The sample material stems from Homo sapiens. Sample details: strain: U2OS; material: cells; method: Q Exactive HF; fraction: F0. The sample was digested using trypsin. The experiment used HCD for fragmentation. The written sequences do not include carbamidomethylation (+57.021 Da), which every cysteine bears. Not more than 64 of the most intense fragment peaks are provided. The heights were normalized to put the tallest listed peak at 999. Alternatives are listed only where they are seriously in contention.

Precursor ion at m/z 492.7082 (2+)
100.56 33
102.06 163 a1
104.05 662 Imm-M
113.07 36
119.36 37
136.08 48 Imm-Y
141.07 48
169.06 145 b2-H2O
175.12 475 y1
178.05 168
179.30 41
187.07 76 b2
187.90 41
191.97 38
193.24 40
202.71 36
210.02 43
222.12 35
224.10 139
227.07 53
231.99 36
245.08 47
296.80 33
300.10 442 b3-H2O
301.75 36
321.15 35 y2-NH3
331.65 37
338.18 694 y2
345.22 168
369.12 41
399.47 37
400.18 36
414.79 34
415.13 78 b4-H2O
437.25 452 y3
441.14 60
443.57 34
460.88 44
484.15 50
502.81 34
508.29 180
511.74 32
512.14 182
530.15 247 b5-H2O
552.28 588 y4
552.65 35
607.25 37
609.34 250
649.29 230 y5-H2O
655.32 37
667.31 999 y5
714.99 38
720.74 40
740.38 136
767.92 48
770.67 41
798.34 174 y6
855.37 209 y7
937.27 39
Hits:
1) EGMDDVYR 99%
Calculated mass: 983.4018 Da
Precursor mass error: +0.0 ppm
Bonds covered: 7 of 7
Taxon: Homo sapiens
Observed mass: 983.402 Da